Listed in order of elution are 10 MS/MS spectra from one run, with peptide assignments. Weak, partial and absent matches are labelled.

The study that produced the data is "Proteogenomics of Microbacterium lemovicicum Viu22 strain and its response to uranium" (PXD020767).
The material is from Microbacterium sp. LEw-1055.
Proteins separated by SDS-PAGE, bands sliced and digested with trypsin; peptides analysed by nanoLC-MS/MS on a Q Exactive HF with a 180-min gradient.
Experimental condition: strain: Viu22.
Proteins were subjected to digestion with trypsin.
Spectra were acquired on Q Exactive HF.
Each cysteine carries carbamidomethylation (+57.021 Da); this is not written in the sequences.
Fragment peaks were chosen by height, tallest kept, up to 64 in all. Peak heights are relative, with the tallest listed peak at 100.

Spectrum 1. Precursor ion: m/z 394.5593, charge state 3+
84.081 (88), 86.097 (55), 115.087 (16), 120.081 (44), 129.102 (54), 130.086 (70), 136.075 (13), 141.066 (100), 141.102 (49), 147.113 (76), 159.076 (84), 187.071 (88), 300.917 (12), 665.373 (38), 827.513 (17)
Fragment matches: 147.11 y1 | 827.51 y8 | 187.07 b2 | 129.10 y1-H2O | 130.09 y1-NH3 | 159.08 a2 | 84.08 immonium K-NH3 | 86.10 immonium L/I
Rank 1: ADAPASRPGVLK [0.90]
Modifications: none
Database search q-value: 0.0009
Residues the ladder does not order: A1-D2, A3-P4, A5-L11

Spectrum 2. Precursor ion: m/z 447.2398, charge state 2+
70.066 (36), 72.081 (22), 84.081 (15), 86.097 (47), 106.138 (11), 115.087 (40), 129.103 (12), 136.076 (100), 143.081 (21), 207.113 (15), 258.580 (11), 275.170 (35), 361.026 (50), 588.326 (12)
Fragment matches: 275.17 y3 | 588.33 y6 | 143.08 b2 | 129.10 y1-H2O | 115.09 a2 | 84.08 immonium K-NH3 | 86.10 immonium L/I | 136.08 immonium Y
Rank 1: AAYAEIAGK [0.70]; alternatively AAYAELAGK [0.20]

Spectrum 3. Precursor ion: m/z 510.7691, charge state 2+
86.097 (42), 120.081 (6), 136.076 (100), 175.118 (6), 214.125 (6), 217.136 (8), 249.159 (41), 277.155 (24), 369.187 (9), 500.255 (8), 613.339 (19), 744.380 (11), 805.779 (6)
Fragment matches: 175.12 y1 | 500.26 y4 | 613.34 y5 | 744.38 y6 | 277.16 b2 | 369.19 y3-NH3 | 249.16 a2 | 86.10 immonium L/I | 136.08 immonium Y
Rank 1: YLMLNPNR [0.99]
Modifications: none
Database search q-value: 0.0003
Residues the ladder does not order: Y1-L2, N5-N7

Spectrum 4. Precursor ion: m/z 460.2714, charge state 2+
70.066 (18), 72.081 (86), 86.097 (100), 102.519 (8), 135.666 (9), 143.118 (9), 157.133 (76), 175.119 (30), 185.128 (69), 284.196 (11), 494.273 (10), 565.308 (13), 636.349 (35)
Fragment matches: 175.12 y1 | 494.27 y4 | 565.31 y5 | 636.35 y6 | 185.13 b2 | 284.20 b3 | 157.13 a2 | 72.08 immonium V | 86.10 immonium L/I
Rank 1: ALVAAFATR [0.99]
Modifications: none
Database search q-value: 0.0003
Residues the ladder does not order: A1-L2, F6-T8

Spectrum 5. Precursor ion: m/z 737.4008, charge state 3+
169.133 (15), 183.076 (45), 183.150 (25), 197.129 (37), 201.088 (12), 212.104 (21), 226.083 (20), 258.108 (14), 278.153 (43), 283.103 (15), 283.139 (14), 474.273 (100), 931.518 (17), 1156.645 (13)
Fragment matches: 278.15 y2 | 474.27 y4 | 931.52 y9 | 201.09 b2 | 258.11 b3 | 183.08 b2-H2O | 169.13 internal-PV-CO | 197.13 internal-PV
Rank 1: EAGAPIKQIENQSSGIIPVMK [0.90]
Modifications: none
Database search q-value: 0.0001
Residues the ladder does not order: E1-A2, A4-Q12, S13-I17, P18-V19, M20-K21

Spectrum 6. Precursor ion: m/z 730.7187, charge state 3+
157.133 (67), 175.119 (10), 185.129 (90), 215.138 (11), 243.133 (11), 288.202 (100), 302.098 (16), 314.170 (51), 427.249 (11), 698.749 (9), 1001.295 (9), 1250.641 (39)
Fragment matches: 175.12 y1 | 288.20 y2 | 1250.64 y11 | 185.13 b2 | 314.17 b3 | 427.25 b4 | 157.13 a2 | 215.14 internal-LE-CO | 243.13 internal-LE | 302.10 internal-GDE
Rank 1: ALEILGDEVPDHLKEAGDLR [0.90]
Modifications: none
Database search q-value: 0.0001
Residues the ladder does not order: A1-L2, L5-V9, P10-D18

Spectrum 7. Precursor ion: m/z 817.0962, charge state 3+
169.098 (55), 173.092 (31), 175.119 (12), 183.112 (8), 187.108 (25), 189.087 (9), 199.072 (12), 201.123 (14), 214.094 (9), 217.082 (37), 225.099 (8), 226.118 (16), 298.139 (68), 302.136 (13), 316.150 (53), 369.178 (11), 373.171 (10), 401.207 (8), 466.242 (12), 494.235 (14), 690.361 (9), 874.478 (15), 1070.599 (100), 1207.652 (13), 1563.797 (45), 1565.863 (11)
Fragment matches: 175.12 y1 | 874.48 y7 | 1070.60 y9 | 1207.65 y10 | 187.11 b2 | 316.15 b3 | 169.10 b2-H2O | 298.14 b3-H2O | 173.09 internal-AT | 189.09 internal-TS | 199.07 internal-SE-H2O | 217.08 internal-SE | 225.10 internal-SH | 302.14 internal-TAE | 373.17 internal-ATAE | 494.24 internal-PATSH
Rank 1: VSEVATAEVPATSHPVPLENVFR [0.90]
Modifications: none
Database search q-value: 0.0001
Residues the ladder does not order: V1-S2, V4-S13, P15-V16, P17-F22

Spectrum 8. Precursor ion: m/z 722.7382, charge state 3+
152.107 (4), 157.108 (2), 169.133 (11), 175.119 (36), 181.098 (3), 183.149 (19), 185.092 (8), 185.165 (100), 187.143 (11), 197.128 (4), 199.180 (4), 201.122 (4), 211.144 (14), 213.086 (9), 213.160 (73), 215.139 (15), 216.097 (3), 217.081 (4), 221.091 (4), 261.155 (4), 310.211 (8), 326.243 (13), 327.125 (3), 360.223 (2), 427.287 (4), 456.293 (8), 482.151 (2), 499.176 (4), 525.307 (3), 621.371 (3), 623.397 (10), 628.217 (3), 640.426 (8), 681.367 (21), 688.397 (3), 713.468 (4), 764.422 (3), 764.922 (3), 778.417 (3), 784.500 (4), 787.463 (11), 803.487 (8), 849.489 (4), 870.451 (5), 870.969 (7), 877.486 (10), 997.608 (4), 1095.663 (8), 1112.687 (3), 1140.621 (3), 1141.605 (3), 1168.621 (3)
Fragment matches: 175.12 y1 | 640.43 y5 | 803.49 y6 | 1112.69 y9 | 621.37 y10++ | 764.42 y13++ | 870.45 y15++ | 213.16 b2 | 326.24 b3 | 427.29 b4 | 157.11 y1-H2O | 623.40 y5-NH3 | 1095.66 y9-NH3 | 185.17 a2 | 169.13 internal-PV-CO | 183.15 internal-PI-CO | 185.09 internal-PD-CO | 187.14 internal-LT-CO | 197.13 internal-PV | 211.14 internal-PI | 213.09 internal-PD | 215.14 internal-LT | 310.21 internal-PIV | 499.18 internal-PDNGD | 628.22 internal-PDNGDE | 764.92 y13++ 13C
Rank 1: VILTPDNGDEPIVYPVLRR [0.99]
Modifications: none
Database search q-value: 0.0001
Residues the ladder does not order: V1-I2, P5-D6, N7-D9, P11-V13, P15-R18
Probable second peptide in the scan: RPVVNDPVYGAPIVSQLVNK (3+), giving 261.16 y2 | 360.22 y3 | 681.37 b6 | 688.40 y6 | 778.42 b7 | 787.46 y7 | 877.49 b8 | 997.61 y9

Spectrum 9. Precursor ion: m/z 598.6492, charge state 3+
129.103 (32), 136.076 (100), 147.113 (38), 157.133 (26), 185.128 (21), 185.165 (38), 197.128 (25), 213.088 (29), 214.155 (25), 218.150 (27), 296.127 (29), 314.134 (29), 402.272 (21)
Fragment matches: 147.11 y1 | 218.15 y2 | 402.27 y4 | 185.13 b2 | 129.10 y1-H2O | 157.13 a2 | 213.09 internal-PD | 296.13 internal-PDT-H2O | 314.13 internal-PDT | 136.08 immonium Y
Rank 1: IAPDTFYSPTEAVAIAK [0.85]
Modifications: none
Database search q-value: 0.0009
Residues the ladder does not order: I1-A2, P3-V13, A14-I15

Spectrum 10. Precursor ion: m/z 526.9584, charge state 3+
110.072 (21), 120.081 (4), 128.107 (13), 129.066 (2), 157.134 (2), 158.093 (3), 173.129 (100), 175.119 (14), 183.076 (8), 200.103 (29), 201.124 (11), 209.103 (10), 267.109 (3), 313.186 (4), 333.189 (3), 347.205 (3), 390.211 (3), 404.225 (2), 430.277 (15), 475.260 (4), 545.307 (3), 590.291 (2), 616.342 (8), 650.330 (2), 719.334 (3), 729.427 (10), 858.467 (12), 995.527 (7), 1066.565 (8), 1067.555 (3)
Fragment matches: 175.12 y1 | 430.28 y4 | 545.31 y5 | 616.34 y6 | 729.43 y7 | 858.47 y8 | 995.53 y9 | 1066.57 y10 | 201.12 b2 | 158.09 y1-NH3 | 173.13 a2 | 200.10 internal-AQ | 209.10 internal-AH | 267.11 internal-HE | 313.19 internal-IAQ | 110.07 immonium H
Rank 1: SIAQIAHEIADLAAR [0.99]
Modifications: none
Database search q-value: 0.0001
Residues the ladder does not order: S1-I2, A3-I5, L12-A14